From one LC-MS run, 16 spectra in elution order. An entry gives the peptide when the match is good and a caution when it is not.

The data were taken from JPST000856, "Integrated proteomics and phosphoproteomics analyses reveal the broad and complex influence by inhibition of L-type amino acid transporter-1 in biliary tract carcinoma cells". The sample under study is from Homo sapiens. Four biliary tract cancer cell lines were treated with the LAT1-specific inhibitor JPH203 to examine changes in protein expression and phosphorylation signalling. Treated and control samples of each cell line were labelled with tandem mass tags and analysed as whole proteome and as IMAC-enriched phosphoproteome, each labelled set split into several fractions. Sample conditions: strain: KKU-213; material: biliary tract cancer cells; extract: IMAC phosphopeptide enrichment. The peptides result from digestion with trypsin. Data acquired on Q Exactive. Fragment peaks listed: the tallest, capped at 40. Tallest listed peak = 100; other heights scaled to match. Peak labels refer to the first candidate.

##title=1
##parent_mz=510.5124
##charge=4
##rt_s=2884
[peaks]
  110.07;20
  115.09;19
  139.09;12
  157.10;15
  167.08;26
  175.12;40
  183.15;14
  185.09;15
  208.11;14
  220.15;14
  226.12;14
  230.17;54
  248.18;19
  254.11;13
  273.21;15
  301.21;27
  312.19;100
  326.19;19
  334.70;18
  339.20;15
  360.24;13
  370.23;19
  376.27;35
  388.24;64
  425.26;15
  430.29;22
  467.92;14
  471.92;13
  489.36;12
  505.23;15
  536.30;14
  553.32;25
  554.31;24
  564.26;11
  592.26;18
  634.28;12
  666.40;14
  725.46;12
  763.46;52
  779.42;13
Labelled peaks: 175.12 y1 +R, 425.26 y3 +IH, 553.32 y4 +Q, 666.40 y5 +L, 763.46 y6 +P, 301.21 b1 +[TMT6plex]-A, 388.24 b2 +S, 536.30 y4-17, 370.23 b2-18, 554.31 b4-98, 634.28 b4-18, 779.42 b6-98, 273.21 a1, 360.24 a2, 157.10 int SP-28, 167.08 int SP-18, 185.09 int SP, 226.12 int PQ, 339.20 int QPL, 110.07 imm. H, 230.17 intact tag
ID: [TMT6plex]-ASPS[Phospho]PQPSSQPLQIHR - good, 85%; or [TMT6plex]-AS[Phospho]PSPQPSSQPLQIHR - speculative, 10%
Positional isomers that this scan does not fully resolve.
Protein match: Echinoderm microtubule-associated protein-like 4 (EML4, Q9HC35)
Protein positions: 143-158
Neutral mass: 2038.020 Da

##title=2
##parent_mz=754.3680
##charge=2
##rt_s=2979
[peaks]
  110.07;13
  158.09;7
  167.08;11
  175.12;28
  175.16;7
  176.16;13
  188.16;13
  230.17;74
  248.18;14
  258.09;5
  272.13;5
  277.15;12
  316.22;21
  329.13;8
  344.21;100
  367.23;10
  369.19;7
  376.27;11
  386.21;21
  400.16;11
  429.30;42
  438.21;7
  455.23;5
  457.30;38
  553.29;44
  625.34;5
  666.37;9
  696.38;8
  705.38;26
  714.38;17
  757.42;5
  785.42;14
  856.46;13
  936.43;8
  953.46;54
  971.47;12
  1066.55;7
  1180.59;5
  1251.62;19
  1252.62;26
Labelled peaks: 175.12 y1 +R, 386.21 y3 +PN, 344.21 b1 +[TMT6plex]-N, 457.30 b2 +I, 714.38 b4 +PC[Carbamidomethyl], 785.42 b5 +A, 158.09 y1-17, 272.13 y2-17, 369.19 y3-17, 455.23 y4-98, 625.34 y6-98, 953.46 y9-98, 1066.55 y10-98, 316.22 a1, 429.30 a2, 757.42 a5, 705.38 parent-98^2, 258.09 int PC[Carbamidomethyl], 329.13 int PC[Carbamidomethyl]A, 400.16 int PC[Carbamidomethyl]AA, 230.17 intact tag
ID: [TMT6plex]-NIPC[Carbamidomethyl]AAVS[Phospho]PNR - firm, 99%
Protein match: Krueppel-like factor 10 (KLF10, Q13118)
Protein positions: 199-209
Neutral mass: 1506.721 Da

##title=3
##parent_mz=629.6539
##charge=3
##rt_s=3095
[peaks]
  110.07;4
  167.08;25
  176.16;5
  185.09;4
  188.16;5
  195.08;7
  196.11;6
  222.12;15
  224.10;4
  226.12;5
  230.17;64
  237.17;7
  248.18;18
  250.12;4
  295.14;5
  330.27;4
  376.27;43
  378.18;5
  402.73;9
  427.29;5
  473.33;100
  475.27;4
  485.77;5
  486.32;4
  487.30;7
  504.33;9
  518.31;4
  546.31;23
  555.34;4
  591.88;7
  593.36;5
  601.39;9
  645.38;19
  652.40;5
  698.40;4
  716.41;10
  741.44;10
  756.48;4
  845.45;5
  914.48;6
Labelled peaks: 376.27 y1 +K[TMT6plex], 473.33 y2 +P, 237.17 y2^2, 756.48 y5 +PSV, 591.88 y7-98^2, 230.17 intact tag
ID: [Acetyl]-ATS[Phospho]PQK[TMT6plex]S[Phospho]PSVPK[TMT6plex] - fair, 75%; or [Acetyl]-AT[Phospho]SPQK[TMT6plex]S[Phospho]PSVPK[TMT6plex] - speculative, 15%
Positional isomers that this scan does not fully resolve.
Protein match: Alpha-parvin (PARVA, Q9NVD7)
Protein positions: 2-13
Neutral mass: 1885.940 Da

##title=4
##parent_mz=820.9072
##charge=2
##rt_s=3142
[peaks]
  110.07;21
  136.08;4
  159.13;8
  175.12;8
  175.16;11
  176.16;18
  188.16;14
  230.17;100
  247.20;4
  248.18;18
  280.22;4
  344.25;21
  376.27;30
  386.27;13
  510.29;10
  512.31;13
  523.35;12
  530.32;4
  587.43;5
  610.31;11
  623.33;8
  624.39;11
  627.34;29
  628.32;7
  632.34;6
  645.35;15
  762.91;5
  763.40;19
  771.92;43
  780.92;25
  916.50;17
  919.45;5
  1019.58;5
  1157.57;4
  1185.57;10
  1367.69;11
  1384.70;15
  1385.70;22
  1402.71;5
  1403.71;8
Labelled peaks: 376.27 y1 +K[TMT6plex], 523.35 y2 +F, 624.39 y3 +T, 916.50 y5 +YE, 386.27 b1 +[TMT6plex]-R, 1157.57 y8-98, 512.31 b3-98, 627.34 b4-98, 919.45 b6-98, 771.92 parent-98^2, 136.08 imm. Y, 230.17 intact tag
ID: [TMT6plex]-RGS[Phospho]DYETFK[TMT6plex] - fair, 75%; or [TMT6plex]-RGSDYET[Phospho]FK[TMT6plex] - speculative, 20%
Positional isomers that this scan does not fully resolve.
Protein match: All-trans-retinol 13,14-reductase (RETSAT, Q6NUM9)
Protein positions: 482-490
Neutral mass: 1639.800 Da

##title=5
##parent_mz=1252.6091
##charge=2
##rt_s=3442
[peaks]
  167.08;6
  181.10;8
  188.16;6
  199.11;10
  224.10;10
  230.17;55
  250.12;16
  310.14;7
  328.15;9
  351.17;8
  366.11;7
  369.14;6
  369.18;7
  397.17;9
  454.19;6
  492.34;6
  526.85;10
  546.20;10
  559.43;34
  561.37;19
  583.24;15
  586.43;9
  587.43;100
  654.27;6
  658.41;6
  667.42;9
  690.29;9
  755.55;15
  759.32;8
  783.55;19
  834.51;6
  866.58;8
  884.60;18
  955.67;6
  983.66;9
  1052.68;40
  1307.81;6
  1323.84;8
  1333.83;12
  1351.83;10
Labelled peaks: 690.29 y7, 587.43 b1 +[TMT6plex]-K[TMT6plex], 783.55 b3 +PV, 884.60 b4 +T, 983.66 b5 +V, 759.32 y8-98, 866.58 b4-18, 1052.68 b6-98, 1351.83 b9-98, 559.43 a1, 755.55 a3, 955.67 a5, 181.10 int PT-18, 199.11 int PT, 310.14 int PTE-18, 328.15 int PTE, 366.11 int S[Phospho]PT, 230.17 intact tag
ID: [TMT6plex]-K[TMT6plex]PVTVS[Phospho]PTTPTS[Phospho]PTEGEAS - fair, 80%; or [TMT6plex]-K[TMT6plex]PVTVS[Phospho]PTTPT[Phospho]SPTEGEAS - speculative, 5%
Positional isomers that this scan does not fully resolve.
Protein match: Cytoplasmic dynein 1 light intermediate chain 1 (DYNC1LI1, Q9Y6G9)
Protein positions: 505-523
Neutral mass: 2503.204 Da

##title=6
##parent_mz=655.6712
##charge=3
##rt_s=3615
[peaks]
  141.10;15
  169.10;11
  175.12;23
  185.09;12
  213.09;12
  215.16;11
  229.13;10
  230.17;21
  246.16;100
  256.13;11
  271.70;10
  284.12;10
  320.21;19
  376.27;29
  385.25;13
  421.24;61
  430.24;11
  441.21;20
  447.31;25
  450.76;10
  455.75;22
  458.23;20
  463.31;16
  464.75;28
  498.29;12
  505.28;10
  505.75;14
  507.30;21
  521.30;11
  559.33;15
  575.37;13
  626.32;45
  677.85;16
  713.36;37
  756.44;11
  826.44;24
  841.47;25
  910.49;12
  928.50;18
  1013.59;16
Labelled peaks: 175.12 y1 +R, 246.16 y2 +A, 458.23 y4 +PD, 626.32 y6 +PA, 713.36 y7 +S, 826.44 y8 +L, 229.13 y2-17, 441.21 y4-17, 320.21 b4-98^2, 841.47 b6-98, 421.24 b6-98^2, 928.50 b7-98, 464.75 b7-98^2, 521.30 b8-98^2, 141.10 int PA-28, 169.10 int PA, 185.09 int SP, 213.09 int PD, 256.13 int SPA, 284.12 int APD, 230.17 intact tag
ID: [TMT6plex]-RALS[Phospho]SDSILSPAPDAR - good, 85%; or [TMT6plex]-RALSS[Phospho]DSILSPAPDAR - speculative, 10%
Positional isomers that this scan does not fully resolve.
Protein match: Mitotic interactor and substrate of PLK1 (MISP, Q8IVT2)
Protein positions: 391-406
Neutral mass: 1963.992 Da

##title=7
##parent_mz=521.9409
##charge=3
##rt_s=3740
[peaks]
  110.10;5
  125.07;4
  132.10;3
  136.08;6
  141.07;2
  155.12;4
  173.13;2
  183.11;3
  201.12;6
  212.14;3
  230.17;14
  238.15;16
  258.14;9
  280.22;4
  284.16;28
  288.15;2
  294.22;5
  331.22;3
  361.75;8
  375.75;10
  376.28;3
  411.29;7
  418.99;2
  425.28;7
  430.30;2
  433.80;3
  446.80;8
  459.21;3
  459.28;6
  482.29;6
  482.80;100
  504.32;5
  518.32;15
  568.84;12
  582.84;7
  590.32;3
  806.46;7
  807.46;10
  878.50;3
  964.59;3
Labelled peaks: 132.10 y1 +L, 294.22 b1^2 +[TMT6plex]-K[TMT6plex], 375.75 b2^2 +Y, 425.28 b3^2 +V, 964.59 b4 +D, 482.80 b4^2, 518.32 b5^2 +A, 582.84 b6^2 +E, 201.12 y2-98, 136.08 imm. Y, 230.17 intact tag
ID: [TMT6plex]-K[TMT6plex]YVDAETS[Phospho]L - fair, 70%; or [TMT6plex]-K[TMT6plex]YVDAET[Phospho]SL - speculative, 25%
Positional isomers that this scan does not fully resolve.
Protein match: Sodium bicarbonate cotransporter 3 (SLC4A7, Q9Y6M7)
Protein positions: 1206-1214
Neutral mass: 1562.801 Da

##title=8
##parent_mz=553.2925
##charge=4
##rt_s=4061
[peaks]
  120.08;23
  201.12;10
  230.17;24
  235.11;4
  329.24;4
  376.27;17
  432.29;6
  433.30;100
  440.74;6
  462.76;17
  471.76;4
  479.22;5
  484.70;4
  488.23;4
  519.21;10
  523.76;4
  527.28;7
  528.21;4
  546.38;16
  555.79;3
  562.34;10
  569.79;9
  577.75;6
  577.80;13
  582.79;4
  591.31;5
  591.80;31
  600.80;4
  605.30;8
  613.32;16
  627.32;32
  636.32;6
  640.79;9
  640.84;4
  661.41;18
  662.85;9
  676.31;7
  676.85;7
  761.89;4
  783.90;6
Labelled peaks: 376.27 y1 +K[TMT6plex], 433.30 y2 +G, 546.38 y3 +L, 661.41 y4 +D, 329.24 b1 +[TMT6plex]-V, 640.79 b9^2, 676.31 b10^2 +A, 462.76 b7-98^2, 527.28 b8-98^2, 591.80 b9-98^2, 627.32 b10-98^2, 676.85 b11-98^2, 783.90 b13-98^2, 230.17 intact tag
ID: [TMT6plex]-VTS[Phospho]RGPDEEAVVDLGK[TMT6plex] - tentative, 60%; or [TMT6plex]-VT[Phospho]SRGPDEEAVVDLGK[TMT6plex] - tentative, 40%
Positional isomers that this scan does not fully resolve.
Protein match: Isoform 8 of Sodium bicarbonate cotransporter 3 (SLC4A7, Q9Y6M7-8)
Protein positions: 17-32
Neutral mass: 2209.141 Da

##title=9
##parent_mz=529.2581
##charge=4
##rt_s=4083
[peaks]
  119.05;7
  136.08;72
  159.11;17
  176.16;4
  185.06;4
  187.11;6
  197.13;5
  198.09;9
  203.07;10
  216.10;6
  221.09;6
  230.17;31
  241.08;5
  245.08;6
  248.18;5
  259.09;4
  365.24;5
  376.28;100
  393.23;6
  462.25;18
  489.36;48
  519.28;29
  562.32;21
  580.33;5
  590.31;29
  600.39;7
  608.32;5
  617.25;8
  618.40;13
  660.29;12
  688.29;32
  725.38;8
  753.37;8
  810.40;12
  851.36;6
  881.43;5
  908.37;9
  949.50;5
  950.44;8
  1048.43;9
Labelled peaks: 376.28 y1 +K[TMT6plex], 489.36 y2 +L, 618.40 y3 +E, 949.50 y6 +SDE, 393.23 b1 +[TMT6plex]-Y, 617.25 b3 +S[Phospho]G, 688.29 b4 +A, 851.36 b5 +Y, 908.37 b6 +G, 600.39 y3-18, 462.25 b2-98, 519.28 b3-98, 590.31 b4-98, 753.37 b5-98, 810.40 b6-98, 881.43 b7-98, 1048.43 b8-18, 365.24 a1, 660.29 a4, 159.11 int SV-28, 185.06 int SD-18, 187.11 int SV, 198.09 int GAS-18, 203.07 int SD, 216.10 int GAS, 221.09 int YG, 241.08 int EE-18, 245.08 int DE, 259.09 int EE, 136.08 imm. Y, 230.17 intact tag
ID: [TMT6plex]-YS[Phospho]GAYGASVSDEELK[TMT6plex] - firm, 99%
Protein match: MICOS complex subunit MIC19 (CHCHD3, Q9NX63)
Protein positions: 49-63
Neutral mass: 2113.003 Da

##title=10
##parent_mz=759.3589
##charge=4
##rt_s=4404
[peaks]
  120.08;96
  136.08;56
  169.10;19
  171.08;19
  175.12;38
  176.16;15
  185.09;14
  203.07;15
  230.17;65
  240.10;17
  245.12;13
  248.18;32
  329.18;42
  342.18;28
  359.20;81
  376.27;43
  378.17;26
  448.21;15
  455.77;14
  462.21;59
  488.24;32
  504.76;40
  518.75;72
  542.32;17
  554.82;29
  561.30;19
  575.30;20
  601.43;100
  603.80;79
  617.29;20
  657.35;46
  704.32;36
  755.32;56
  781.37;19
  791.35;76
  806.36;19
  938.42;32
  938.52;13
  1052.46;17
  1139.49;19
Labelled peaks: 175.12 y1 +R, 359.20 y3 +PS, 488.24 y4 +E, 617.29 y5 +E, 704.32 y6 +S, 791.35 y7 +S, 938.42 y8 +F, 1052.46 y9 +N, 1139.49 y10 +S, 755.32 b4, 378.17 b4^2, 462.21 b6^2 +PA, 518.75 b7^2 +L, 575.30 b8^2 +I, 603.80 b9^2 +G, 245.12 y2-17, 342.18 y3-17, 542.32 b3-98, 657.35 b4-98, 329.18 b4-98^2, 938.52 b7-98, 554.82 b9-98^2, 169.10 int PA, 185.09 int PS, 203.07 int SD, 120.08 imm. F, 230.17 intact tag
ID: [TMT6plex]-RS[Phospho]SDPALIGLSTSVSDSNFSSEEPSR - fair, 70%; or [TMT6plex]-RSS[Phospho]DPALIGLSTSVSDSNFSSEEPSR - speculative, 25%
Positional isomers that this scan does not fully resolve.
Protein match: Partitioning defective 3 homolog (PARD3, Q8TEW0)
Protein positions: 142-167
Neutral mass: 3033.406 Da

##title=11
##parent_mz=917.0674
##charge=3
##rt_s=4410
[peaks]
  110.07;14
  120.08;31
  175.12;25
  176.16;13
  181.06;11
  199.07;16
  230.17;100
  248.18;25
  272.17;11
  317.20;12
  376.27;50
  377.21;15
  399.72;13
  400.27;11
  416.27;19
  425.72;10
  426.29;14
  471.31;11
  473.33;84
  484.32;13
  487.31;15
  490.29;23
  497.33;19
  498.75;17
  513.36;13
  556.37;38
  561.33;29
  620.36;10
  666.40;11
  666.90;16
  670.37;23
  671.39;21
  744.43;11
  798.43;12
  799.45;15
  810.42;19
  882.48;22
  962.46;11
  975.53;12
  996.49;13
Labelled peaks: 376.27 y1 +K[TMT6plex], 473.33 y2 +P, 620.36 y3 +M[Oxidation], 317.20 b1 +[TMT6plex]-S, 416.27 b2 +V, 487.31 b3 +A, 556.37 y3-64, 671.39 y4-64, 799.45 y5-64, 670.37 b5-98, 798.43 b6-98, 120.08 imm. F, 230.17 intact tag
ID: [TMT6plex]-SVAS[Phospho]NQSEMEFSS[Phospho]LQDM[Oxidation]PK[TMT6plex] - speculative, 30%; or [TMT6plex]-SVAS[Phospho]NQSEMEFS[Phospho]SLQDM[Oxidation]PK[TMT6plex] - speculative, 30%; or [TMT6plex]-SVAS[Phospho]NQS[Phospho]EMEFSSLQDM[Oxidation]PK[TMT6plex] - speculative, 25%
Positional isomers that this scan does not fully resolve.
Protein match: Cell cycle and apoptosis regulator protein 2 (CCAR2, Q8N163)
Protein positions: 675-693
Neutral mass: 2748.180 Da

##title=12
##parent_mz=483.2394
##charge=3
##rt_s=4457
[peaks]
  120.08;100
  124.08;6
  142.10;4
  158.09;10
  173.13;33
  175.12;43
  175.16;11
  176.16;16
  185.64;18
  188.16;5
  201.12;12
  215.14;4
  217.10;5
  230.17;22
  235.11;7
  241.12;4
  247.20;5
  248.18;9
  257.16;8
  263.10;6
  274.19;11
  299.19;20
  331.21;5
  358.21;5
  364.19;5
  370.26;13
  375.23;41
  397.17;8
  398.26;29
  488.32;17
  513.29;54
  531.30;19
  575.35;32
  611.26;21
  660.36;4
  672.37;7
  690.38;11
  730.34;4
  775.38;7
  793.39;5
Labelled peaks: 175.12 y1 +R, 274.19 y2 +V, 375.23 y3 +T, 488.32 y4 +L, 575.35 y5 +S, 690.38 y6 +D, 397.17 b1 +[TMT6plex]-S[Phospho], 611.26 b3 +VD, 158.09 y1-17, 257.16 y2-17, 358.21 y3-17, 672.37 y6-18, 398.26 b2-98, 513.29 b3-98, 660.36 b4-98, 775.38 b5-98, 173.13 int SL-28, 201.12 int SL, 215.14 int LT, 235.11 int DF-28, 263.10 int DF, 120.08 imm. F, 230.17 intact tag
ID: [TMT6plex]-S[Phospho]VDFDSLTVR - firm, 99%
Protein match: CD2-associated protein (CD2AP, Q9Y5K6)
Protein positions: 458-467
Neutral mass: 1446.696 Da

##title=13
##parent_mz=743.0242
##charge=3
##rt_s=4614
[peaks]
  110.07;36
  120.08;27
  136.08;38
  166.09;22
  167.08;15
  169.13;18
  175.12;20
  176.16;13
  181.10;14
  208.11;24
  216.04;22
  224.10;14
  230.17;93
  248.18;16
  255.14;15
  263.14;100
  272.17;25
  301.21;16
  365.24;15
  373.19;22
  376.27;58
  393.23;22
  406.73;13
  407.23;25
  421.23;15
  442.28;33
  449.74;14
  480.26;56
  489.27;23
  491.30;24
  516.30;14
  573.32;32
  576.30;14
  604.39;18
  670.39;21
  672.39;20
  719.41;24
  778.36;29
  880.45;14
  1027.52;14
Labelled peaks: 376.27 y1 +K[TMT6plex], 491.30 y2 +D, 604.39 y3 +L, 719.41 y4 +D, 301.21 b1 +[TMT6plex]-A, 516.30 b4 +AGS, 573.32 b5 +G, 672.39 b6 +V, 136.08 imm. Y, 230.17 intact tag
ID: [TMT6plex]-AAGSGVS[Phospho]DYDYLDLDK[TMT6plex] - tentative, 40%; or [TMT6plex]-AAGSGVSDY[Phospho]DYLDLDK[TMT6plex] - speculative, 35%; or [TMT6plex]-AAGSGVSDYDY[Phospho]LDLDK[TMT6plex] - speculative, 25%
Positional isomers that this scan does not fully resolve.
Protein match: E3 ubiquitin-protein ligase TRIM9 (TRIM9, Q9C026)
Protein positions: 52-67
Neutral mass: 2226.051 Da

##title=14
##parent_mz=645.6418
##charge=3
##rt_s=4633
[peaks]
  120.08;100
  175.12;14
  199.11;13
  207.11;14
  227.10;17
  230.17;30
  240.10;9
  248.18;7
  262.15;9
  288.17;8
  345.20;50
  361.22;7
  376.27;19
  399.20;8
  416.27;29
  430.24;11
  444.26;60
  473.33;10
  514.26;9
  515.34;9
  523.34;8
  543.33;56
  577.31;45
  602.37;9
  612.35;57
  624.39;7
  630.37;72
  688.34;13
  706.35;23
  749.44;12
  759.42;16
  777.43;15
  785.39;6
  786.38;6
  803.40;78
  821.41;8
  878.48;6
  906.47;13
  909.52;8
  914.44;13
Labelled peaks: 175.12 y1 +R, 262.15 y2 +S, 361.22 y3 +V, 345.20 b1 +[TMT6plex]-D, 444.26 b2 +V, 543.33 b3 +V, 630.37 b4 +S, 777.43 b5 +F, 906.47 b6 +E, 430.24 y4-98, 577.31 y5-98, 706.35 y6-98, 803.40 y7-98, 612.35 b4-18, 759.42 b5-18, 416.27 a2, 515.34 a3, 602.37 a4, 749.44 a5, 878.48 a6, 199.11 int PE-28, 227.10 int PE, 120.08 imm. F, 230.17 intact tag
ID: [TMT6plex]-DVVSFEQPEFS[Phospho]VSR - firm, 98%
Protein match: Integrin beta-4 (ITGB4, P16144)
Protein positions: 990-1003
Neutral mass: 1933.904 Da

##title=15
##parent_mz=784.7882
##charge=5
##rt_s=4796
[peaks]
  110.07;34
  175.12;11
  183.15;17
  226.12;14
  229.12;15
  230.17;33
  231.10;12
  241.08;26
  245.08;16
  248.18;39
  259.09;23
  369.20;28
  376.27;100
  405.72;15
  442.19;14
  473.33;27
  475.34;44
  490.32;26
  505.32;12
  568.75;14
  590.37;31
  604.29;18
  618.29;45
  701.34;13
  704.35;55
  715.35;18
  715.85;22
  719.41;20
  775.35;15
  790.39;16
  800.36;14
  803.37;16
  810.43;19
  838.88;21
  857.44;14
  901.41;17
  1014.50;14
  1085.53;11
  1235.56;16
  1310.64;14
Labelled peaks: 175.12 y1 +R, 369.20 y3 +GH, 800.36 y7, 901.41 y8 +T, 1014.50 y9 +L, 1085.53 y10 +A, 1310.64 y12 +PQ, 704.35 y13^2 +P, 568.75 b7^2, 1235.56 b8 +V, 618.29 b8^2, 838.88 b12^2, 810.43 b5-98, 405.72 b5-98^2, 442.19 int PSEQ, 110.07 imm. H, 230.17 intact tag
ID: [TMT6plex]-ERPES[Phospho]PMVPSEQVVEEAVPLPPQALTTSQDGHR - good, 90%
Protein match: FK506-binding protein 15 (FKBP15, Q5T1M5)
Protein positions: 975-1007
Neutral mass: 3918.905 Da

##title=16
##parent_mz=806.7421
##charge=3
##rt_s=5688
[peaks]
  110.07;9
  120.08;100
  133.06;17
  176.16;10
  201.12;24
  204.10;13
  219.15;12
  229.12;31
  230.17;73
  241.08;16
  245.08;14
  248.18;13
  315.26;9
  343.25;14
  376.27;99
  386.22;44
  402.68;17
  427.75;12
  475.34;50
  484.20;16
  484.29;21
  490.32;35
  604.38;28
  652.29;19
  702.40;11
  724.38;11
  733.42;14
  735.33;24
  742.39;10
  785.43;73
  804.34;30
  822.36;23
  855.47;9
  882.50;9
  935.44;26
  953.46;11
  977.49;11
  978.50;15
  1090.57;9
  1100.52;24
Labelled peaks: 376.27 y1 +K[TMT6plex], 475.34 y2 +V, 604.38 y3 +E, 733.42 y4 +E, 977.49 y6 +DE, 1090.57 y7 +L, 484.20 b2 +[TMT6plex]-SS[Phospho], 652.29 b4 +PA, 953.46 b7 +TSL, 1100.52 b8 +F, 724.38 y10-18^2, 386.22 b2-98, 735.33 b5-18, 742.39 b6-98, 822.36 b6-18, 855.47 b7-98, 935.44 b7-18, 201.12 int SL, 229.12 int VE, 245.08 int DE, 120.08 imm. F, 230.17 intact tag
ID: [TMT6plex]-SS[Phospho]PATSLFVELDEEEVK[TMT6plex] - good, 90%; or [TMT6plex]-S[Phospho]SPATSLFVELDEEEVK[TMT6plex] - speculative, 5%
Positional isomers that this scan does not fully resolve.
Protein match: Bcl-2-like protein 13 (BCL2L13, Q9BXK5)
Protein positions: 370-386
Neutral mass: 2417.204 Da